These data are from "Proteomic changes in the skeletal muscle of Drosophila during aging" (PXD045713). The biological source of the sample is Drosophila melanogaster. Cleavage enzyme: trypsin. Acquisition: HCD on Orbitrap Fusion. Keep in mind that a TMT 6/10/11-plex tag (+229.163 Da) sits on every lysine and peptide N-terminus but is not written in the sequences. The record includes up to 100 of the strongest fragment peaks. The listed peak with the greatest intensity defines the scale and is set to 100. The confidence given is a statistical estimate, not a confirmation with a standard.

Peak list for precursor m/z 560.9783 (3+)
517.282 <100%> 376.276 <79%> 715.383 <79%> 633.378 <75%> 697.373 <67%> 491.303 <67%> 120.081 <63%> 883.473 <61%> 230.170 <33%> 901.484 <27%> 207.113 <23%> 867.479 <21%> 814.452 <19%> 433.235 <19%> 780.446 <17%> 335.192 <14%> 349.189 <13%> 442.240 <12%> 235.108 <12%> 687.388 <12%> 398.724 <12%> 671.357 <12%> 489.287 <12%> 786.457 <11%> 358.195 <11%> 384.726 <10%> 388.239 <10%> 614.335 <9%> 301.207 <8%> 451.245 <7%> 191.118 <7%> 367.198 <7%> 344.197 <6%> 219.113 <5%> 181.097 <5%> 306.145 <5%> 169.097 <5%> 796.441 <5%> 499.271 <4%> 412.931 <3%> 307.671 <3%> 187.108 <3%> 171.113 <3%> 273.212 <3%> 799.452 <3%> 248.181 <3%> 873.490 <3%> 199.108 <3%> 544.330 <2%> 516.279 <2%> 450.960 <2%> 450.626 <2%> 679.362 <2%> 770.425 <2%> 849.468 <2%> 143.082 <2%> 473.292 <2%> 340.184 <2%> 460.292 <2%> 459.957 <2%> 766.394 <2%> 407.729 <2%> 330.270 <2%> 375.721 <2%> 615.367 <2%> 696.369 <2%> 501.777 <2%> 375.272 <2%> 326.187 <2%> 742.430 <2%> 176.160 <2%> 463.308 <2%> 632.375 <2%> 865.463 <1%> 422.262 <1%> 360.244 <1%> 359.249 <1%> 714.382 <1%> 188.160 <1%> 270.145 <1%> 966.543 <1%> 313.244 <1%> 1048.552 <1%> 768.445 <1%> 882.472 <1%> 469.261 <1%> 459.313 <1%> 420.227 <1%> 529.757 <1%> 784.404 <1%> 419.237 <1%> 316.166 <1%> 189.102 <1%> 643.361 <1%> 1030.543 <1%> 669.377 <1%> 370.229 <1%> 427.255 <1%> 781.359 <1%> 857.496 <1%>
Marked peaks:
mz,ion
517.282,b3
376.276,y1
715.383,b5
633.378,y4
697.373,b5-H2O
491.303,y2
120.081,F immonium
883.473,b7-H2O
230.170,cleaved tag
901.484,b7
207.113,SF-CO internal
867.479,y6
814.452,b6
780.446,y5
235.108,SF internal
687.388,a5
489.287,a3
786.457,a6
388.239,b2
614.335,b4
301.207,b1
191.118,FA-CO internal
219.113,FA internal
181.097,PT-H2O internal
306.145,SFA internal
169.097,VS-H2O internal
796.441,b6-H2O
499.271,b3-H2O
187.108,VS internal
171.113,PT-CO internal
273.212,a1
873.490,a7
199.108,PT internal
544.330,y3-H2O
849.468,y6-H2O
143.082,AA internal
473.292,y2-H2O
615.367,y4-H2O
360.244,a2
359.249,y1-NH3
966.543,y7
1048.552,b8
1030.543,b8-H2O
370.229,b2-H2O
Proposed sequence: ASEPTVSFAADK
Confidence: 99%
Mods: only the fixed ones
Calculated mass: 1679.9136 Da
Share of listed intensity explained: 81%
Bonds covered: 10 of 11
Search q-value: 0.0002
From protein: Anon1A4 (Df31, O16043)
Protein positions: 76-87
Taxon: Drosophila melanogaster
Neutral mass: 1679.913 Da
Order not fixed by the main ion series: none